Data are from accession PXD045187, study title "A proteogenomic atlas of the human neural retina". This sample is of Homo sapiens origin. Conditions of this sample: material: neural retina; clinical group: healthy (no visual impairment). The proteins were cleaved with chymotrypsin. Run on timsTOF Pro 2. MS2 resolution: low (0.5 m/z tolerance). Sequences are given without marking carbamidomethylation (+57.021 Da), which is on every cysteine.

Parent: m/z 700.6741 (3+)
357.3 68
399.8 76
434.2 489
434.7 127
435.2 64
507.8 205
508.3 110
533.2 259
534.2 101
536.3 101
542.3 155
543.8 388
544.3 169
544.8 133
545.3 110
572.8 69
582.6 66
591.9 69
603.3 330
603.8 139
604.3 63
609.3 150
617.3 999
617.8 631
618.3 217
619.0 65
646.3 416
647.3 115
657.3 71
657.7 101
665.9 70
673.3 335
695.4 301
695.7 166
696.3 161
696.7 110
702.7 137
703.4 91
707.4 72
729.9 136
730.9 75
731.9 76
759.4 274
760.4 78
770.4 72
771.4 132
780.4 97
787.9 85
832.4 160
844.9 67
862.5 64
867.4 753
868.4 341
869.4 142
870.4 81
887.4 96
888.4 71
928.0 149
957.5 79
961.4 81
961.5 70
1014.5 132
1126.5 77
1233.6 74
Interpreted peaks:
542.3: y5
770.4: y7 +DL
867.4: y8 +P
434.2: y8^2
1014.5: y9 +F
507.8: y9^2
729.9: y13^2
957.5: b8
543.8: b9^2 +E
1233.6: b10 +F
617.3: b10^2
665.9: b11^2 +P
928.0: b16^2
1126.5: y10-NH3
868.4: y8 13C
Best match: KLRFPAEDEFPDLSAHNN 0.99
Modified residues: none
Calculated monoisotopic mass: 2099.0072 Da
Mass error: -3.2 ppm
Intensity explained: 38%
Protein: Creatine kinase B-type (CKB, P12277)
Position in protein: 11-28
Precursor neutral mass: 2099.000 Da
Termini: one end was not made by the enzyme